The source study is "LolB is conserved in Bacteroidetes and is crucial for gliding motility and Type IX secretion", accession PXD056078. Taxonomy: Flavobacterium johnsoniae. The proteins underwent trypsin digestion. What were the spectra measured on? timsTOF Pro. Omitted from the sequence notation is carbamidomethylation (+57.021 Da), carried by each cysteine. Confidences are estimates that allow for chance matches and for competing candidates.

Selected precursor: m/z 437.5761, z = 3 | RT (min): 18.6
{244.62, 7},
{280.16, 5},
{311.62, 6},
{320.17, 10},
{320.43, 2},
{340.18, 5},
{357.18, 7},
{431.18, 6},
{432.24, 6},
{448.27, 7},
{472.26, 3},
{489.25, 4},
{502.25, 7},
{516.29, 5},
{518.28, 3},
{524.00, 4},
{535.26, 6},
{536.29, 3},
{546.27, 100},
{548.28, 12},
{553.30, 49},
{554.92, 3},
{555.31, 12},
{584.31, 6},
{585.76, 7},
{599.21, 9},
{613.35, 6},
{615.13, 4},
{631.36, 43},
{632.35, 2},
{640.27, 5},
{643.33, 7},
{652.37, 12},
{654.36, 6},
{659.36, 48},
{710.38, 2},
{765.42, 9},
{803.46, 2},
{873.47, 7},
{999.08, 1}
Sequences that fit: {"YRPELVDYKK": "good, 90%"}
PTMs: none
Elemental formula: C61H95N15O17
Precursor mass error: +2.6 ppm
Share of listed intensity explained: 59%
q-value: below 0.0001
Source protein: Cof-like hydrolase (SAMN05444388_12112, A0A1M5VXY7)
Protein's organism: Flavobacterium johnsoniae
Measured neutral mass: 1309.706 Da
Residues the ladder does not order: Y1-R2, P3-E4, D7-K10
Matched peaks:
* 320.17 = b2
* 518.28 = a4
* 546.27 = b4
* 553.30 = y4
* 631.36 = a5
* 652.37 = y5
* 659.36 = b5